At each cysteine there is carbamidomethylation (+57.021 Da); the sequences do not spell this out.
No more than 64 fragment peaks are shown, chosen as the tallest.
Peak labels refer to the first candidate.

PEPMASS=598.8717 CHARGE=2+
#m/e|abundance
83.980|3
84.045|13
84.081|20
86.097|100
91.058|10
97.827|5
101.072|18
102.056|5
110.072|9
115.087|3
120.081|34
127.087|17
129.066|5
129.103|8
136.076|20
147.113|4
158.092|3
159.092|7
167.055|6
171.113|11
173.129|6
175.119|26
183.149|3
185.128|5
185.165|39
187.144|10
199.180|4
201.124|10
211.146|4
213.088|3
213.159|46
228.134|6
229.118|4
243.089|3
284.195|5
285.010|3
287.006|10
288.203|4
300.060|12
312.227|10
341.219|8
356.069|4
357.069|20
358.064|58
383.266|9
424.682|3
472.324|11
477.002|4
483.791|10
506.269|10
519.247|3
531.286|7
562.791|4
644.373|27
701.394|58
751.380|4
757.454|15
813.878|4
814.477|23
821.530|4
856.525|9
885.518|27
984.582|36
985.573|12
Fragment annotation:
| m/z | ion |
|---|---|
| 175.119 | y1+ |
| 288.203 | y2+ |
| 531.286 | y4+ |
| 644.373 | y5+ |
| 757.454 | y6+ |
| 856.525 | y7+ |
| 984.582 | y8+ |
| 213.159 | b2+ |
| 341.219 | b3+ |
| 158.092 | y1-NH3+ |
| 483.791 | y8-H2O++ |
| 185.165 | a2+ |
| 84.045 | imm. Q-NH3 |
| 86.097 | imm. L/I |
| 101.072 | imm. Q |
Potential peptides:
#1 LVQVLLDQLR (99%)
Formula: C54H97N15O15; Matched intensity: 41%; Backbone bonds with an ion: 7 of 9; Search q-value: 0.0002

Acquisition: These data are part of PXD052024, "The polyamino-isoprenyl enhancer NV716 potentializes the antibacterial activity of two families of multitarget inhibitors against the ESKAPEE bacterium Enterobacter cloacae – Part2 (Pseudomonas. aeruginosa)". The biological material was derived from Pseudomonas aeruginosa BWHPSA046. The sample: strain: PAO1; material: total cell lysate; extract: streptavidin enrichment of desthiobiotin-clicked proteins. Digestion of the proteins employed trypsin. Instrument of acquisition: Q Exactive Plus. Fragment peaks have been charge-reduced to 1+ wherever their charge could be determined.